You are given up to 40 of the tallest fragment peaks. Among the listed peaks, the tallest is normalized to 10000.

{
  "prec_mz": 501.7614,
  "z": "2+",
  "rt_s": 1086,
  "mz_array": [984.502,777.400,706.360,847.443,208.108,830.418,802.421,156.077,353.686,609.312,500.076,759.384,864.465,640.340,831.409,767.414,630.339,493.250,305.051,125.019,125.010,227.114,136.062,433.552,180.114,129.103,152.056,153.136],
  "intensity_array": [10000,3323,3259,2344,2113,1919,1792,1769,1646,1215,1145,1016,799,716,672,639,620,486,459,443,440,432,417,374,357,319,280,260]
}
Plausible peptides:
* QPAPPREAH, probability 99%
Mods: none
Chemical formula: C43H67N15O13
Intensity explained: 51%
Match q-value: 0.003
From protein: Large ribosomal subunit protein eL21 (RPL21, P46778)
Protein's organism: Homo sapiens
Precursor neutral mass: 1001.508 Da
Stretches of unproven order: Q1-P2, P5-E7
Fragment matches: y7 777.400, y6 706.360, b8 847.443, b2-H2O 208.108, b8-NH3 830.418, y1 156.077, y6++ 353.686, y5 609.312, b7-NH3 759.384, b6-NH3 630.339, precursor-NH3++ 493.250, y2 227.114

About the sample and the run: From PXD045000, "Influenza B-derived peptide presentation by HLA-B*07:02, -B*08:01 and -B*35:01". Sample origin: Homo sapiens. Recorded for this sample: strain: C1R.B*35:01; material: B-lymphoblastoid cells; genotype: transfected with HLA-B*35:01; treatment: uninfected; extract: HLA class I peptides immunopurified with W6/32 antibody; fraction: pool 3. The peptides were analyzed without enzymatic digestion. The experiment used Q Exactive as its mass spectrometer.